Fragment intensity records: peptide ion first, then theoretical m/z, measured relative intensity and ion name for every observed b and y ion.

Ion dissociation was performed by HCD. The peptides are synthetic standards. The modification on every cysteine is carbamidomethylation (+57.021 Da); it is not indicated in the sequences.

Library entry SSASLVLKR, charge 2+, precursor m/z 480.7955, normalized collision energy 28
175.071 36 b(2)
175.119 21 y(1)
246.108 12 b(3)
258.187 1 y(4) 2+
303.214 16 y(2)
314.729 8 y(5) 2+
333.140 20 b(4)
358.245 39 y(6) 2+
393.763 93 y(7) 2+
416.298 51 y(3)
437.279 59 y(8) 2+
446.225 11 b(5)
515.366 98 y(4)
545.293 8 b(6)
628.450 54 y(5)
658.377 2 b(7)
715.482 100 y(6)
786.520 70 y(7)
873.552 5 y(8)

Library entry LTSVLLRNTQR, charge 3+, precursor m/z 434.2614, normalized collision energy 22
215.139 12 b(2)
394.230 2 y(6) 2+
450.772 6 y(7) 2+
500.307 6 y(8) 2+
543.823 100 y(9) 2+
594.346 49 y(10) 2+

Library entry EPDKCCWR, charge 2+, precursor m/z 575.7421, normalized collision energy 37
175.119 27 y(1)
361.198 18 y(2)
405.181 22 y(5) 2+
462.694 8 y(6) 2+
511.221 14 y(7) 2+
521.229 39 y(3)
681.260 100 y(4)
809.355 22 y(5)
924.381 27 y(6)

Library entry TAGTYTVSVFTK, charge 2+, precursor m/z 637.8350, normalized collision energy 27
147.113 8 y(1)
173.092 78 b(2)
230.114 23 b(3)
248.160 10 y(2)
331.161 21 b(4)
395.229 19 y(3)
472.758 6 y(8) 2+
494.225 4 b(5)
494.297 7 y(4)
523.282 1 y(9) 2+
551.793 1 y(10) 2+
581.329 39 y(5)
587.311 1 y(11) 2+
595.272 2 b(6)
680.398 41 y(6)
694.341 2 b(7)
781.445 67 y(7)
944.509 69 y(8)
1045.556 18 y(9)
1102.578 100 y(10)
1173.615 4 y(11)

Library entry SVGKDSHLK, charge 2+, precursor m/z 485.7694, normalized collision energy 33
147.113 21 y(1)
187.108 22 b(2)
244.129 3 b(3)
260.197 13 y(2)
356.175 9 b(7) 2+
364.208 4 y(6) 2+
392.719 41 y(7) 2+
397.256 6 y(3)
412.717 1 b(8) 2+
442.253 11 y(8) 2+
484.288 16 y(4)
487.251 4 b(5)
574.283 1 b(6)
599.315 26 y(5)
711.342 17 b(7)
727.410 7 y(6)
784.431 100 y(7)
824.426 9 b(8)
883.500 2 y(8)

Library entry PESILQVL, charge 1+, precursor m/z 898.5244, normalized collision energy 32
132.102 4 y(1)
227.103 42 b(2)
231.170 4 y(2)
314.135 100 b(3)
359.229 5 y(3)
427.219 88 b(4)
472.313 4 y(4)
540.303 50 b(5)
668.361 62 b(6)
767.430 28 b(7)

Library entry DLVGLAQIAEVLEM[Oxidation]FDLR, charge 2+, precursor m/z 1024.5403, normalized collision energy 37
175.119 19 y(1)
229.118 44 b(2)
288.203 100 y(2)
328.187 15 b(3)
385.208 35 b(4)
403.230 7 y(3)
498.292 13 b(5)
550.298 6 y(4)
569.329 9 b(6)
810.472 3 b(8)
826.376 7 y(6)
939.460 9 y(7)
1038.529 5 y(8)
1167.571 6 y(9)
1238.609 14 y(10)
1351.693 6 y(11)
1479.751 3 y(12)
1550.788 4 y(13)

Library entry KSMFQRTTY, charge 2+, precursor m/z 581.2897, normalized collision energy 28
216.134 7 b(2)
490.753 20 b(8) 2+
668.336 13 y(5)
815.405 33 y(6)
946.445 47 y(7)
1033.477 100 y(8)

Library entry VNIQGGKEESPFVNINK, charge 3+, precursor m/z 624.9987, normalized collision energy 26
147.113 3 y(1)
214.119 88 b(2)
261.156 12 y(2)
327.203 24 b(3)
374.240 3 y(3)
416.240 64 y(7) 2+
455.261 7 b(4)
459.756 9 y(8) 2+
478.246 3 b(9) 2+
488.283 16 y(4)
521.762 7 b(10) 2+
587.351 17 y(5)
643.822 4 b(12) 2+
652.846 3 y(11) 2+
681.357 6 y(12) 2+
709.867 80 y(13) 2+
734.420 16 y(6)
750.378 2 b(14) 2+
773.897 64 y(14) 2+
826.442 3 b(8)
830.439 100 y(15) 2+
831.472 62 y(7)
887.460 35 y(16) 2+
918.504 12 y(8)
955.484 7 b(9)
1042.516 16 b(10)
1047.547 5 y(9)
1176.589 6 y(10)
1286.638 2 b(12)

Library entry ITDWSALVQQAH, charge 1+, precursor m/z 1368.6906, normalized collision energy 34
156.077 90 y(1)
215.139 8 b(2)
227.114 53 y(2)
330.166 31 b(3)
355.172 29 y(3)
483.231 39 y(4)
516.245 15 b(4)
582.299 50 y(5)
603.277 11 b(5)
674.314 100 b(6)
695.383 26 y(6)
766.421 12 y(7)
787.398 36 b(7)
853.453 8 y(8)
886.467 20 b(8)
1039.532 8 y(9)

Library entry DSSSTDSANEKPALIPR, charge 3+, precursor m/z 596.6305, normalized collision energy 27
203.066 27 b(2)
272.172 6 y(2)
290.098 3 b(3)
333.719 10 y(6) 2+
377.130 2 b(4)
385.256 3 y(3)
397.766 2 y(7) 2+
498.340 2 y(4)
519.309 5 y(9) 2+
554.827 6 y(10) 2+
569.377 2 y(5)
598.343 24 y(11) 2+
655.857 42 y(12) 2+
666.430 32 y(6)
706.381 66 y(13) 2+
749.897 80 y(14) 2+
793.413 100 y(15) 2+
794.525 3 y(7)
836.929 1 y(16) 2+
923.567 1 y(8)
1037.610 2 y(9)

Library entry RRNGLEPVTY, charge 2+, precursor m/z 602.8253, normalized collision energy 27
182.081 38 y(1)
283.129 60 y(2)
299.183 4 b(5) 2+
313.210 6 b(2)
363.704 100 b(6) 2+
412.230 17 b(7) 2+
461.764 52 b(8) 2+
479.250 60 y(4)
512.288 58 b(9) 2+
597.358 10 b(5)
726.401 50 b(6)
922.522 10 b(8)

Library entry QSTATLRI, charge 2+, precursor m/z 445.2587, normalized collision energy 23
132.102 8 y(1)
216.098 20 b(2)
251.671 1 y(4) 2+
288.203 23 y(2)
317.146 3 b(3)
337.713 10 y(6) 2+
379.711 20 b(7) 2+
381.229 2 y(7) 2+
401.287 50 y(3)
502.335 100 y(4)
573.372 45 y(5)
674.420 58 y(6)
761.452 22 y(7)

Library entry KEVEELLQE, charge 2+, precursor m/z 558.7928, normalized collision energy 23
148.060 38 y(1)
258.145 2 b(2)
276.119 47 y(2)
357.213 8 b(3)
364.695 7 b(6) 2+
389.203 11 y(3)
421.237 22 b(7) 2+
485.266 14 b(8) 2+
486.256 8 b(4)
502.287 6 y(4)
615.298 18 b(5)
631.330 2 y(5)
728.383 77 b(6)
760.372 1 y(6)
841.467 100 b(7)
969.525 45 b(8)